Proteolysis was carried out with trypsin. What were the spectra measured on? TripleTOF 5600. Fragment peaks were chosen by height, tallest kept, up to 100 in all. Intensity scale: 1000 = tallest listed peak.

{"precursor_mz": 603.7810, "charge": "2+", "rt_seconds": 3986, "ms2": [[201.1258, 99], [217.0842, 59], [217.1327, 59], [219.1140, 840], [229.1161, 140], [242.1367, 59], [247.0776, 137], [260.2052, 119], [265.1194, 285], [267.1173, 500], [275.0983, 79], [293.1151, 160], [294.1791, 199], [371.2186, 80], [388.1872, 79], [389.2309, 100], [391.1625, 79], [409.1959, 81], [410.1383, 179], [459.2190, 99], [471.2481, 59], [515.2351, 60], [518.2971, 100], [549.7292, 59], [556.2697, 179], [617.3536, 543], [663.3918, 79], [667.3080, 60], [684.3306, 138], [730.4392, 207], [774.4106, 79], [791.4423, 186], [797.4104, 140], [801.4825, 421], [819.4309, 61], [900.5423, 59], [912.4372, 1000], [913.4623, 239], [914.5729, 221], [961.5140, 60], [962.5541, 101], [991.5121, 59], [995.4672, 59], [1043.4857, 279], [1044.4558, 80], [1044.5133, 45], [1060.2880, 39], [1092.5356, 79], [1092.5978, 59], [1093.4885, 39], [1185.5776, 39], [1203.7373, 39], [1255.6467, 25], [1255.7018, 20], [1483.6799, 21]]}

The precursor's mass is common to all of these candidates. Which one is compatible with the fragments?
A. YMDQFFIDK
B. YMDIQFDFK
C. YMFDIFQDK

B (YMDIQFDFK). b and y ions matched: 4 for A, 7 for B and 2 for C.

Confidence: 99%
Matched peaks: 294.1791 [y2] | 556.2697 [y4] | 684.3306 [y5] | 797.4104 [y6] | 912.4372 [y7] | 1043.4857 [y8] | 410.1383 [b3] | 667.3080 [y5-NH3] | 267.1173 [a2]